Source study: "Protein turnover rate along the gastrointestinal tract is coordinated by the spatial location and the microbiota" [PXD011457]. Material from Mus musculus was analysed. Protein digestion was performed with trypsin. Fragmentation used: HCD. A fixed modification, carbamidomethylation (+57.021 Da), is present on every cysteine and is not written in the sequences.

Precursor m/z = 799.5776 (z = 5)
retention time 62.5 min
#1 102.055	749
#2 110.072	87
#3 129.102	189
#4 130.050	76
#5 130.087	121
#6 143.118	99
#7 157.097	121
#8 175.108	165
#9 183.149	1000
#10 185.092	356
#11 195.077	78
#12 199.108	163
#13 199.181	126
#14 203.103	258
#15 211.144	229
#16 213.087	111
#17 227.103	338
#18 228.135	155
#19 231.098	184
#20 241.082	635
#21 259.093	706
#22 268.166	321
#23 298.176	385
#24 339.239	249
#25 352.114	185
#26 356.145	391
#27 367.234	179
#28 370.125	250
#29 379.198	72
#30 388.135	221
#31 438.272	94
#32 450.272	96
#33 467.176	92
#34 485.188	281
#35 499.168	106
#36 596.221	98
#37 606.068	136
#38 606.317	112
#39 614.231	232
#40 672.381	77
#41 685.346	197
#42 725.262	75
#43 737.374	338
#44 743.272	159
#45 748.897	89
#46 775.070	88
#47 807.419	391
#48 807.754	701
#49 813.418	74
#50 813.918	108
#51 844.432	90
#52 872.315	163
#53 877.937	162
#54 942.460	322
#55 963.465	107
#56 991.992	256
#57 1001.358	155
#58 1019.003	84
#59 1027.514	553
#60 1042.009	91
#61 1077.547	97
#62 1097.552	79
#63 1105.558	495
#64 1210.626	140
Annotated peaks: 672.381 y6 | 748.897 y13(2+) | 813.418 y14(2+) +E | 877.937 y15(2+) +E | 942.460 y16(2+) +E | 991.992 y17(2+) +V | 1027.514 y18(2+) +A | 685.346 y18(3+) | 1105.558 y20(2+) +GV | 737.374 y20(3+) | 775.070 y21(3+) +I | 1210.626 y22(2+) +P | 807.419 y22(3+) | 203.103 b2 +TT | 129.102 y1-18 | 130.087 y1-17 | 1019.003 y18-17(2+) | 185.092 b2-18 | 298.176 b3-18 | 175.108 a2 | 228.135 int. GVA | 268.166 int. PIG | 356.145 int. PEE | 367.234 int. PIGV | 370.125 int. EEE-18 | 388.135 int. EEE | 438.272 int. PIGVA | 485.188 int. PEEE | 614.231 int. PEEEE | 743.272 int. PEEEEE | 102.055 imm. E | 110.072 imm. H | 807.754 y22(3+) isotope | 813.918 y14(2+) isotope
Likeliest peptide: TTIPEEEEEEEEEPIGVAVEEERFHQQGAPRASNK
Match confidence: high
Formula: C168H261N47O66
Theoretical neutral mass: 3992.8512 Da
Precursor error: +0.1 ppm
Matched intensity: 60%
Measured neutral mass: 3992.852 Da
Stretches of unproven order: I3-E13, G16-V17, R23-A29, P30-K35